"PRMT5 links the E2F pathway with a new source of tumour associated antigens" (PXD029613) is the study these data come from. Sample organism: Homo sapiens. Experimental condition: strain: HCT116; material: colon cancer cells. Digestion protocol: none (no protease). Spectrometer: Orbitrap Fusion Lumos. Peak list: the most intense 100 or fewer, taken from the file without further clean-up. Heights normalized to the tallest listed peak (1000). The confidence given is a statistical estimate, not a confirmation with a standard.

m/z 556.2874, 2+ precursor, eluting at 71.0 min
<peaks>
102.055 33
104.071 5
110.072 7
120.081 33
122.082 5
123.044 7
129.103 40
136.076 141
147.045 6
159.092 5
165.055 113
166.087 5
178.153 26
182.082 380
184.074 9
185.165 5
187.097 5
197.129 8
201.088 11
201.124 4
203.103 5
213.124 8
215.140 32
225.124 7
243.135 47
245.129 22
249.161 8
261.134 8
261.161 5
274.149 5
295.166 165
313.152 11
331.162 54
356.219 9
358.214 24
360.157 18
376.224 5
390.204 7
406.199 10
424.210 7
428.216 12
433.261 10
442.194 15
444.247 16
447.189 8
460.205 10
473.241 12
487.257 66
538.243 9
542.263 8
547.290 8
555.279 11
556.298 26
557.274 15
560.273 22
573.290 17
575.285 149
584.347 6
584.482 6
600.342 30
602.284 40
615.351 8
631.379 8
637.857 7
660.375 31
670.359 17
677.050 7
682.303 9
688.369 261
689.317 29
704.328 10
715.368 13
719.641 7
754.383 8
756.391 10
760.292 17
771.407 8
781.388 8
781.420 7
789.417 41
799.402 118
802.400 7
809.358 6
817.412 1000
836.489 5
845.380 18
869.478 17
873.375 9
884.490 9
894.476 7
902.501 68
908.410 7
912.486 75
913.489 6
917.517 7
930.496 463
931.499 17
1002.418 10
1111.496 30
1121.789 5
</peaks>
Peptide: KSDPFLELY, probability 99%
PTMs: none
Chemical formula: C53H78N10O16
Calculated mass: 1110.5597 Da
Matched intensity: 81%
From protein: Copine-7 (CPNE7, Q9UBL6)
Species: Homo sapiens
Observed mass: 1110.560 Da
Peaks accounted for: 817.412 (b7), 930.496 (b8), 182.082 (y1), 688.369 (b6), 295.166 (y2), 575.285 (b5), 136.076 (immonium Y), 799.402 (b7-H2O), 912.486 (b8-H2O), 902.501 (a8), 487.257 (int(PFLE)), 331.162 (b3), 243.135 (int(LE)), 789.417 (a7), 120.081 (immonium F), 102.055 (immonium E), 215.140 (int(LE-CO)), 660.375 (a6), 600.342 (int(PFLEL)), 358.214 (int(PFL)), 245.129 (int(PF)), 360.157 (int(DPF)), 931.499 (b8 M+1), 670.359 (b6-H2O), 473.241 (int(DPFL)), 428.216 (b4), 313.152 (b3-H2O), 406.199 (y3-H2O), 356.219 (int(LEL)), 447.189 (int(SDPF)), 547.290 (a5), 390.204 (int(FLE)), 424.210 (y3), 225.124 (int(LE-H2O)), 781.420 (y6), 913.489 (b8-H2O M+1), 261.161 (int(FL))